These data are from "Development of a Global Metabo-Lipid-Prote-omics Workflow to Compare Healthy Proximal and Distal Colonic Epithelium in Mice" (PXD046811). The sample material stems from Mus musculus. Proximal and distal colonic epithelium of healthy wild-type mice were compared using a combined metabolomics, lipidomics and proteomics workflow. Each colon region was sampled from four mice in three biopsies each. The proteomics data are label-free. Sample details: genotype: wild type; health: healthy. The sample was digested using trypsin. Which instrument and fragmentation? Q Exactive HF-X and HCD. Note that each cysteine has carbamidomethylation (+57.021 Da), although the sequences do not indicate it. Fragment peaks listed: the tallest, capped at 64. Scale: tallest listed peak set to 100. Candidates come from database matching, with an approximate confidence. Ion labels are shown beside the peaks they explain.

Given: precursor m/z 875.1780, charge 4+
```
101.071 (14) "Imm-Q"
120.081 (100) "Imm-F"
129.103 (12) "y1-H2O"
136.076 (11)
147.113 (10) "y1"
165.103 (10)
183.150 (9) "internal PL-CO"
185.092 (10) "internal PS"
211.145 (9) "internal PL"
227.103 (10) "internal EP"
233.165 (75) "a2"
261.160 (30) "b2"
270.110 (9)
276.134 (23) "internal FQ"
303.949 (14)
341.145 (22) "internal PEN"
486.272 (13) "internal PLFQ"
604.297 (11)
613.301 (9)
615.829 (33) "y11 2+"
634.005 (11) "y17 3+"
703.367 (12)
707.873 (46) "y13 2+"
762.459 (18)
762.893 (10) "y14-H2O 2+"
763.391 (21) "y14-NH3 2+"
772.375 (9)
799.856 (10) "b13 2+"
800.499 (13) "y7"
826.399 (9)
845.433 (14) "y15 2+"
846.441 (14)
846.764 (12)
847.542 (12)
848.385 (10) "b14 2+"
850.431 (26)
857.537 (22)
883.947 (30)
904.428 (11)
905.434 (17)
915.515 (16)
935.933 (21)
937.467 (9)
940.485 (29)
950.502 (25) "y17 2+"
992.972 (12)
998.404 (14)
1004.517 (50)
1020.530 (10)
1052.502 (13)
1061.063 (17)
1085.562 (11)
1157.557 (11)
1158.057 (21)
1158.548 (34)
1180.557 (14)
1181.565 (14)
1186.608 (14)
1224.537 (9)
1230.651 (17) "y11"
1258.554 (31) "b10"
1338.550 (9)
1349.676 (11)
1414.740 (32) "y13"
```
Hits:
1. FILDGWHEMEPENPLFQPSPSMN[Deamidated]NLVAQKK (85%)
Elemental formula: C158H237N39O47S2
Theoretical neutral mass: 3496.6795 Da
Explained intensity: 51%
Bond coverage: 9 of 29
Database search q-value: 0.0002
Protein match: Hydroxyacyl-coenzyme A dehydrogenase, mitochondrial (Hadh, Q61425)
Position in protein: 272-301
Species: Mus musculus
Measured neutral mass: 3496.683 Da